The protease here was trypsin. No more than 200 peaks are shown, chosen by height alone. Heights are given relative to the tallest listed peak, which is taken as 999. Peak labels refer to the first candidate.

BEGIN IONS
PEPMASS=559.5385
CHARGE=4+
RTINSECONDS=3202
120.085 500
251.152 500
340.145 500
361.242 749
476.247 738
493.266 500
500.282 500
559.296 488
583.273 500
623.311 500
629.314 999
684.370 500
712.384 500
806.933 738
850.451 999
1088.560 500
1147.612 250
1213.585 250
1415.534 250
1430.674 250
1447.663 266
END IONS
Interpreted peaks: 629.314 b5, 850.451 y7, 476.247 y4, 806.933 b13(2+), 120.085 immonium F, 251.152 internal LH, 500.282 b4, 623.311 y5, 684.370 b11-H2O(2+), 1088.560 y9, 1147.612 b9
Candidate: KEIEEYELLHTLNFDSVR
How sure: 90%
Not ruled out: n/a
Mods: none
Calculated mass: 2234.1219 Da
Precursor error: +1.3 ppm
Share of listed intensity explained: 61%
Bonds covered: 6 of 17